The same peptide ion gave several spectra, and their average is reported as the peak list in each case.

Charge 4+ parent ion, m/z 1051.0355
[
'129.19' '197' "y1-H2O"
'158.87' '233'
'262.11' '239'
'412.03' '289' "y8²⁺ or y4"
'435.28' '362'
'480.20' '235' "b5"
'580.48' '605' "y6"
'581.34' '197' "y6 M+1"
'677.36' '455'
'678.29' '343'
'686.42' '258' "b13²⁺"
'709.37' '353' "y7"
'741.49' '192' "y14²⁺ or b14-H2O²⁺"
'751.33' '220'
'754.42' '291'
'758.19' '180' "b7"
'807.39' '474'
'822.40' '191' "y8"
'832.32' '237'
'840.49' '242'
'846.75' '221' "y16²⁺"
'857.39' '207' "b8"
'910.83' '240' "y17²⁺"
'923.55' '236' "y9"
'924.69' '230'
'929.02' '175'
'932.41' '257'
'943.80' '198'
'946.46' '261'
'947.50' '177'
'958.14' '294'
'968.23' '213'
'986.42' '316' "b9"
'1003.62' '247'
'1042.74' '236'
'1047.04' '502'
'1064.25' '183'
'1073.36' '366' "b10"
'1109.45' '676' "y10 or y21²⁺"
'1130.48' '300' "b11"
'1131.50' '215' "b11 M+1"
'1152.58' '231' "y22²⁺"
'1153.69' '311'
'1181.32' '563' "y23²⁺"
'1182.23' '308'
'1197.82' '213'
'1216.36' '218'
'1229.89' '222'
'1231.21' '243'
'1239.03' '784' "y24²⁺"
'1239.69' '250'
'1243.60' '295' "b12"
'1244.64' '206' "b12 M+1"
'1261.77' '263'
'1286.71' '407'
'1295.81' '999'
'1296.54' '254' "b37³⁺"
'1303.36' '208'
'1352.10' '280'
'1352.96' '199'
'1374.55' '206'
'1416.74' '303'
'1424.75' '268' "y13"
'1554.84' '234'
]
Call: GLHGDYDVESGLQQLLDGSGLQVKPLGNNSWTLEPAPAPK
Probability: 0.99
Chemical formula: C186H290N50O61
Monoisotopic mass: 4200.1128 Da
Source protein: Fe(3+) dicitrate transport protein FecA (fecA, P13036)
Organism: Escherichia coli
Order not fixed by the main ion series: G1-D5, Y6-D7, Q14-L16, S19-V23, P25-G27, N28-W31, P35-P37, A38-K40

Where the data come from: Sample species: Escherichia coli. These are HCD spectra. Fragment masses are of low resolution, good to about 0.5 m/z.